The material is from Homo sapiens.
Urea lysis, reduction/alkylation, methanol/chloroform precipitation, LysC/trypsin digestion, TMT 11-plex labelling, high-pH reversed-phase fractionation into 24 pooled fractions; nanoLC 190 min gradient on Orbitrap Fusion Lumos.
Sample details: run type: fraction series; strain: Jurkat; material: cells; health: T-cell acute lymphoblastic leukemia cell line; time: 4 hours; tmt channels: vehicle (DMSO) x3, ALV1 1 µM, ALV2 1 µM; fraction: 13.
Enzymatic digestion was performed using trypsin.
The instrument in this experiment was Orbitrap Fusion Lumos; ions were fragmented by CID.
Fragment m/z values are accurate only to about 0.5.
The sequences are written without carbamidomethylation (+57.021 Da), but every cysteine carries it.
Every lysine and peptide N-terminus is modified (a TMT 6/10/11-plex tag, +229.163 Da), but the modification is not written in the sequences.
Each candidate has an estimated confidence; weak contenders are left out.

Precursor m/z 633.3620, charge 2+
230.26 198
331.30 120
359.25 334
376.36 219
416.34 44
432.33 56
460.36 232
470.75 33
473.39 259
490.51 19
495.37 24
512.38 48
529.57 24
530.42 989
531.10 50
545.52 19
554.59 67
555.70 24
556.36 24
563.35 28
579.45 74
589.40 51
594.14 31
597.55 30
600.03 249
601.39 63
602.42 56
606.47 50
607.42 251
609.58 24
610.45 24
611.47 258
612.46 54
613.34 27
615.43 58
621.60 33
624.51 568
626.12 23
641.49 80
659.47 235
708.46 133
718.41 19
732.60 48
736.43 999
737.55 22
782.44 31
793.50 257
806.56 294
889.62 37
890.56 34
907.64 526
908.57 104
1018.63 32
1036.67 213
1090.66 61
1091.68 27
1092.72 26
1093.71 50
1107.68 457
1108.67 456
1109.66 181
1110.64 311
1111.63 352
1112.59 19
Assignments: y1 +K (376.36), y2 +P (473.39), y3 +G (530.42), y4 +E (659.47), y5 +F (806.56), y6 +T (907.64), b1 +E (359.25), b2 +T (460.36), b3 +F (607.42), b4 +E (736.43), b5 +G (793.50), y3-H2O (512.38), y4-H2O (641.49), y6-H2O (889.62), b3-H2O (589.40), b4-H2O (718.41), a1 (331.30), a2 (432.33), a3 (579.45), a4 (708.46), p-H2O^2 (624.51), b4 isotope (737.55), y6 isotope (908.57)
Sequence: ETFEGPK
Conf.: confident, 99%
Monoisotopic mass: 1264.7069 Da; Mass error: +2.0 ppm; Explained intensity: 61%; Backbone bonds with an ion: 6 of 6; Protein: Probable ATP-dependent RNA helicase DHX40 (DHX40, Q8IX18); Residues: 609-615; Protein's organism: Homo sapiens; Precursor neutral mass: 1264.709 Da